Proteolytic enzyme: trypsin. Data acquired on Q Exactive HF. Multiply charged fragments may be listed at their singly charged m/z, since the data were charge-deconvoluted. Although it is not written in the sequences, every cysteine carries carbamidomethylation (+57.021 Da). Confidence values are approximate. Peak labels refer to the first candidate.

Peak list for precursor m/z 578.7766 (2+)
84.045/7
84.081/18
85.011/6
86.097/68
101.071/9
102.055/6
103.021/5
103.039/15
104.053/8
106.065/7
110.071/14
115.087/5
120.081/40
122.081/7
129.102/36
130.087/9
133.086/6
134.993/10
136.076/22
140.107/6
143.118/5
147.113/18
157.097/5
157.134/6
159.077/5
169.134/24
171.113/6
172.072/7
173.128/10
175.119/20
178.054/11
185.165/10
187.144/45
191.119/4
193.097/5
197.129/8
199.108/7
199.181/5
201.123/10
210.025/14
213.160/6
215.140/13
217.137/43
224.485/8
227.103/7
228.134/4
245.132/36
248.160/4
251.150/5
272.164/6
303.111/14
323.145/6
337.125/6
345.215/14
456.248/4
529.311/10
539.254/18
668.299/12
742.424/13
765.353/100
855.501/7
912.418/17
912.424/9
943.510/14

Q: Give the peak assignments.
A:
175.119  y1
539.254  y5
668.299  y6
765.353  y7
912.418  y8
245.132  b2
217.137  a2
199.108  internal-PE-28
227.103  internal-PE
84.045  imm E-18
86.097  imm L/I
102.055  imm E
104.053  imm M
120.081  imm F
136.076  imm Y

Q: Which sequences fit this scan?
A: LMFPEGSGYR, 99%

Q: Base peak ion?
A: m/z 765.353 is y7: the last 7 residues (PEGSGYR), charge 1+.

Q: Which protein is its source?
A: Uncharacterized protein YOL098C (YOL098C, Q12496, Saccharomyces cerevisiae), residues 172 to 181.

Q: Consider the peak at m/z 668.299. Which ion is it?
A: m/z 668.299 corresponds to y6, i.e. the last 6 residues (EGSGYR), charge 1+.